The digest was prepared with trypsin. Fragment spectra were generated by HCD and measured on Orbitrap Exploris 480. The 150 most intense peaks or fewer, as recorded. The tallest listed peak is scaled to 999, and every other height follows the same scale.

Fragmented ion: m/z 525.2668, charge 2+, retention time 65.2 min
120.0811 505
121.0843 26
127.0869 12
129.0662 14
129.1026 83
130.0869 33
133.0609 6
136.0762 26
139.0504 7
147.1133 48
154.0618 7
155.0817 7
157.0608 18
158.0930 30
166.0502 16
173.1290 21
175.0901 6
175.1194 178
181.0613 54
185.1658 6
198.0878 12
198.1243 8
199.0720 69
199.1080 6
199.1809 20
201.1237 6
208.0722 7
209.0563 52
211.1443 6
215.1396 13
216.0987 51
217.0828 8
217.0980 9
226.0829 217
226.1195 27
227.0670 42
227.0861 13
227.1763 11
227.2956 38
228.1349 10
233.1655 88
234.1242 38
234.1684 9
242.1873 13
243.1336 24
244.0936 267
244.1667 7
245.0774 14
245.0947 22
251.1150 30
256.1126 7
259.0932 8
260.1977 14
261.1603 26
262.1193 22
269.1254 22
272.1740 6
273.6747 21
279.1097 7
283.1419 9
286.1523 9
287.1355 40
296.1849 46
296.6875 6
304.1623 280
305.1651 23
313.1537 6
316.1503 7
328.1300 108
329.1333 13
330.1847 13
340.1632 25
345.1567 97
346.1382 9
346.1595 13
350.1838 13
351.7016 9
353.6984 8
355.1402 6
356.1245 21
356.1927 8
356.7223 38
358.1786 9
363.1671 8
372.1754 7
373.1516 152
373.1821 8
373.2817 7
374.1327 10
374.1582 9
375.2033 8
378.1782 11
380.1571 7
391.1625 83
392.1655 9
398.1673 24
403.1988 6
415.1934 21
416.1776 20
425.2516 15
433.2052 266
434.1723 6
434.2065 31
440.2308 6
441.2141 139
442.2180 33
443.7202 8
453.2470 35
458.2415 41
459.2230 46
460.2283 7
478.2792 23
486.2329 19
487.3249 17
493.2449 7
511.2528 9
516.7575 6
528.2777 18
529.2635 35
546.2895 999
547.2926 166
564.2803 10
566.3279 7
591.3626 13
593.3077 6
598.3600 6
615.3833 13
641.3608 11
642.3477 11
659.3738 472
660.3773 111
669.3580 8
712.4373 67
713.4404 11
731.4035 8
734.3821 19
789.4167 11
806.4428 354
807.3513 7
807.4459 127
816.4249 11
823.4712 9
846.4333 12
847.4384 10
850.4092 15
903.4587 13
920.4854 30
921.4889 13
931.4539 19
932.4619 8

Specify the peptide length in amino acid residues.
It has 8 residues.

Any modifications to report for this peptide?
No, there is none to report.

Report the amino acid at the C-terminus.
That is arginine (R).

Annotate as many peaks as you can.
y1: 175.1194
y2: 304.1623
y3: 433.2052
y4: 546.2895
y5: 659.3738
y6: 806.4428
y7: 920.4854
b2: 244.0936
b3: 391.1625
y1-NH3: 158.0930
y2-H2O: 286.1523
y2-NH3: 287.1355
y3-H2O: 415.1934
y3-NH3: 416.1776
y4-H2O: 528.2777
y4-NH3: 529.2635
y5-H2O: 641.3608
y5-NH3: 642.3477
y6-NH3: 789.4167
y7-NH3: 903.4587
b2-H2O: 226.0829
b2-NH3: 227.0670
b3-H2O: 373.1516
b3-NH3: 374.1327
b4-H2O: 486.2329
a2: 216.0987
a3: 363.1671
prec-NH3^2+: 516.7575
internal IL-CO: 199.1809
internal LE-CO: 215.1396
internal IL: 227.1763
internal FI-CO: 233.1655
internal NF-CO: 234.1242
internal LE: 243.1336
internal EE: 259.0932
internal FI: 261.1603
internal NF: 262.1193
internal LEE: 372.1754
internal NFI: 375.2033
immonium F: 120.0811
immonium F isotope: 121.0843
b2-H2O isotope: 227.0861
internal FI-CO isotope: 234.1684
b2 isotope: 245.0947
y2 isotope: 305.1651
b3 isotope: 392.1655
y3 isotope: 434.2065
y4 isotope: 547.2926
y5 isotope: 660.3773
y6 isotope: 807.4459
y7 isotope: 921.4889

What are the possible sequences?
ENFILEER
Reliability: 0.99
Close rivals: none in contention